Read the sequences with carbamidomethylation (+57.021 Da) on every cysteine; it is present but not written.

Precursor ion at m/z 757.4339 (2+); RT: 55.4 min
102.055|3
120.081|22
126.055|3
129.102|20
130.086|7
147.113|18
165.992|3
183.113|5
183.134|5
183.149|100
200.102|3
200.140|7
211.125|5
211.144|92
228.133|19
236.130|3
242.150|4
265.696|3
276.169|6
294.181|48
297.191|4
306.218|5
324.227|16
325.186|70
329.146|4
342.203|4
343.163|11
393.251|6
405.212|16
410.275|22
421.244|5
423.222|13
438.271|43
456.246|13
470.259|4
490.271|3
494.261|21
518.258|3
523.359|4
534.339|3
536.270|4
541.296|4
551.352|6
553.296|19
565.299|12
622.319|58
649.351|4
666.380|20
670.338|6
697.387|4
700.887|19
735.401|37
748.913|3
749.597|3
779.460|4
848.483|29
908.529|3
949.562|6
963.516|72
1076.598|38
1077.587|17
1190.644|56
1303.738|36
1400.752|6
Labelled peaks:
147.113: y1
294.181: y2
423.222: y3
494.261: y4
565.299: y5
622.319: y6
735.401: y7
848.483: y8
963.516: y9
1076.598: y10
1190.644: y11
1303.738: y12
700.887: y13++
211.144: b2
324.227: b3
438.271: b4
551.352: b5
666.380: b6
779.460: b7
949.562: b9
129.102: y1-H2O
130.086: y1-NH3
276.169: y2-H2O
405.212: y3-H2O
306.218: b3-H2O
421.244: b4-NH3
649.351: b6-NH3
183.149: a2
410.275: a4
523.359: a5
748.913: prec-NH3++
200.102: internal-GAA
200.140: internal-LN-CO
228.133: internal-LN
242.150: internal-IGA
325.186: internal-PLN
329.146: internal-GAAE
342.203: internal-IDL
343.163: internal-NID
456.246: internal-LNID
553.296: internal-PLNID
102.055: E immonium
120.081: F immonium
Likeliest peptide: LPLNIDLIGAAEFK (tentative, 50%) or LPLNIDLLGAAEFK (tentative, 50%)
I/L variants: identical fragment masses.

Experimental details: Species of origin: Bacillus amyloliquefaciens. Conditions of this sample: strain: Ba168 (CGMCC 6462); material: culture supernatant proteins; medium: inorganic nitrogen medium (glucose, ammonium sulfate); time: 72 h; extract: ammonium sulfate precipitate, tryptic digest. Enzymatic digestion was performed using trypsin. Data were collected on Q Exactive.